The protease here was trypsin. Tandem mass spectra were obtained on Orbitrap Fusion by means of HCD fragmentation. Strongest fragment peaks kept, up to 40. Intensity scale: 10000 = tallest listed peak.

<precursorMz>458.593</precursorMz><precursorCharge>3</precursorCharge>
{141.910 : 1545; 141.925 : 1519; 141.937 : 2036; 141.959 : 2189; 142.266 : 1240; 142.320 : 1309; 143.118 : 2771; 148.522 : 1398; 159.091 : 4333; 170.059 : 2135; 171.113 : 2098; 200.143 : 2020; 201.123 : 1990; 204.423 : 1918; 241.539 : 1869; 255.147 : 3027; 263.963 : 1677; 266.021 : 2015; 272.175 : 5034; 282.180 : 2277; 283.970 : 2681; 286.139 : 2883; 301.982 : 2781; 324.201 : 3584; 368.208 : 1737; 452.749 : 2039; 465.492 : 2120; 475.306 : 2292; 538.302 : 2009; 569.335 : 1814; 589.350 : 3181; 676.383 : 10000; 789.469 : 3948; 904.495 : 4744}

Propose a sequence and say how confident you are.
WIGLDLSNGK(+8.01)PR(+10.01) (99%)

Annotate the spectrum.
internal IG-CO at 143.118, W immonium at 159.091, internal IG at 171.113, internal LS at 201.123, a2 at 272.175, y2 at 282.180, internal GLD at 286.139, y8++ at 452.749, y4 at 475.306, y5 at 589.350, y6 at 676.383, y7 at 789.469, y8 at 904.495